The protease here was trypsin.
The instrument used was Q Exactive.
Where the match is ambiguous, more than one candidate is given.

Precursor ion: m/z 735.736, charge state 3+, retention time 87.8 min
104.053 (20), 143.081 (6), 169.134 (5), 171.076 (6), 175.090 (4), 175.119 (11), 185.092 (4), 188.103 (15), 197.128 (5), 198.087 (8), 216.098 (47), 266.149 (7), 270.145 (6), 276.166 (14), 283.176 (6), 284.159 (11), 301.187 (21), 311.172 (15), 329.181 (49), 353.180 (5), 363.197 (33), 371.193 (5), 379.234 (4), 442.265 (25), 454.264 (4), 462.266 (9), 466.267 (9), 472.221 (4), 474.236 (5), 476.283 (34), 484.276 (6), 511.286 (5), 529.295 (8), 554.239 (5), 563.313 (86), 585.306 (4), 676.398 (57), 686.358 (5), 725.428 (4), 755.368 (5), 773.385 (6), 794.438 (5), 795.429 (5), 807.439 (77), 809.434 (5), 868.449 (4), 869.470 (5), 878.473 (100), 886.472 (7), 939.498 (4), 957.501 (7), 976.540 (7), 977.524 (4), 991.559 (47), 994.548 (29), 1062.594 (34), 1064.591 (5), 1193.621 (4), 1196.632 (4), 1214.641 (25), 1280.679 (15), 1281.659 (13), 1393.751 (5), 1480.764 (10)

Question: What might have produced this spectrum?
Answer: NTLISPVSISMALAMLSLSTR
Confidence in the match: secure, 99%

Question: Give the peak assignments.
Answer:
- 104.053: imm M
- 169.134: internal PV-CO
- 175.119: y1
- 185.092: internal SP
- 188.103: a2
- 197.128: internal PV
- 198.087: b2-H2O
- 216.098: b2
- 266.149: internal SPV-H2O
- 276.166: y2
- 284.159: internal SPV
- 301.187: a3
- 311.172: b3-H2O
- 329.181: b3
- 363.197: y3
- 371.193: internal SPVS
- 442.265: b4
- 476.283: y4
- 484.276: internal PVSIS
- 511.286: b5-H2O
- 529.295: b5
- 563.313: y5
- 676.398: y6
- 794.438: b8-H2O
- 795.429: b8-NH3
- 807.439: y7
- 878.473: y8
- 991.559: y9
- 994.548: b10-H2O
- 1062.594: y10
- 1196.632: b12-H2O
- 1214.641: b12
- 1280.679: y12
- 1393.751: y13

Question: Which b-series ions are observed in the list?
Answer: b2, b3, b4, b5 and b12.

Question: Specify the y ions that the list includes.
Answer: y1, y2, y3, y4, y5, y6, y7, y8, y9, y10, y12 and y13.